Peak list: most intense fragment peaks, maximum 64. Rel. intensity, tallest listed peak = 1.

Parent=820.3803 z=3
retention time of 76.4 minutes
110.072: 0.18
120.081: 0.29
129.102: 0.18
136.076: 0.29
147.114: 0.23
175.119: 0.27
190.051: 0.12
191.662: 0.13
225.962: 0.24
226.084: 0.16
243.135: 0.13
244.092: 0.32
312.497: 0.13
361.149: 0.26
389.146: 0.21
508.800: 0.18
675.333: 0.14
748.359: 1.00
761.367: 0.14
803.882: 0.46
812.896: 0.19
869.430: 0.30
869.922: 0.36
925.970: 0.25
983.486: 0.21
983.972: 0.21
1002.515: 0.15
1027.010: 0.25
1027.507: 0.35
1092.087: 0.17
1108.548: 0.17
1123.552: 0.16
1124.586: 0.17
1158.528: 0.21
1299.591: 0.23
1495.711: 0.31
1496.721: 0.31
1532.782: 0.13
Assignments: 110.072 immonium H | 120.081 immonium F | 136.076 immonium Y | 175.119 y1 | 226.084 b2-H2O | 243.135 y3(2+) | 244.092 b2 | 389.146 b3-H2O | 748.359 y11(2+) | 761.367 y5 | 803.882 y12-H2O(2+) | 812.896 y12(2+) | 869.430 y13(2+) | 925.970 y14(2+) | 983.486 y15(2+) | 1002.515 y7 | 1027.010 y16(2+) | 1027.507 y16(2+)+i | 1108.548 y17(2+) | 1299.591 y9 | 1495.711 y11 | 1496.721 y11+i
Sequence: ENYSDLLEPVC(cam)HQLFEFYR (99%)
Formula: C112H159N27O34S; Calculated mass: 2458.1263 Da; Precursor mass error: -3.0 ppm; Intensity explained: 67%; Bond coverage: 12 of 18; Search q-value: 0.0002; Observed mass: 2458.119 Da; Residues the ladder does not order: E1-N2, P9-V10, C11-H12, Q13-L14, F15-E16, F17-Y18

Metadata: Species sampled: Scophthalmus maximus. Digestion: trypsin. Run on Q Exactive HF, fragmented with HCD.